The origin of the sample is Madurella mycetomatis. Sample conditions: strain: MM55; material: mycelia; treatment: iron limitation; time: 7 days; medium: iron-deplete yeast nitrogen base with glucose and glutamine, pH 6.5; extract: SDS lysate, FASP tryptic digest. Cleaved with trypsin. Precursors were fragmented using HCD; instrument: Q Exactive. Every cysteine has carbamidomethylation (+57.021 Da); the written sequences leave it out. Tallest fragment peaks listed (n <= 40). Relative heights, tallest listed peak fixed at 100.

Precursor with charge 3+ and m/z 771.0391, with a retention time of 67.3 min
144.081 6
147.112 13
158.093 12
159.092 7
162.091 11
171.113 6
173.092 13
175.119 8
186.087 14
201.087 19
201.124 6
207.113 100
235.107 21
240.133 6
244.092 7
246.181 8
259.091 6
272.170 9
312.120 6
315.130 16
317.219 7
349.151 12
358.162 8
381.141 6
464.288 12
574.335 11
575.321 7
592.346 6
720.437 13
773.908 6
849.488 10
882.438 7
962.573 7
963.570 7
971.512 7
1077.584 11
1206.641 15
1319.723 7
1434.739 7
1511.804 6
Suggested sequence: SFNAEEAENLEDIEKQFAVK
Probability correct: 0.99
Runners-up: nothing close
PTMs: none; Formula: C101H155N25O37; Monoisotopic mass: 2310.1016 Da; Matched intensity: 77%; Cleavages seen: 13 of 19; Protein's organism: Madurella mycetomatis; Observed mass: 2310.095 Da
Peak labels:
* 147.112 = y1
* 158.093 = NA-CO internal
* 171.113 = AV internal
* 173.092 = AE-CO internal
* 186.087 = NA internal
* 201.087 = AE internal
* 207.113 = a2
* 235.107 = b2
* 244.092 = EN internal
* 246.181 = y2
* 259.091 = EE internal
* 315.130 = NAE internal
* 317.219 = y3
* 349.151 = b3
* 358.162 = LED internal
* 464.288 = y4
* 575.321 = y5-NH3
* 592.346 = y5
* 720.437 = y6
* 849.488 = y7
* 962.573 = y8
* 963.570 = y8 13C
* 1077.584 = y9
* 1206.641 = y10
* 1319.723 = y11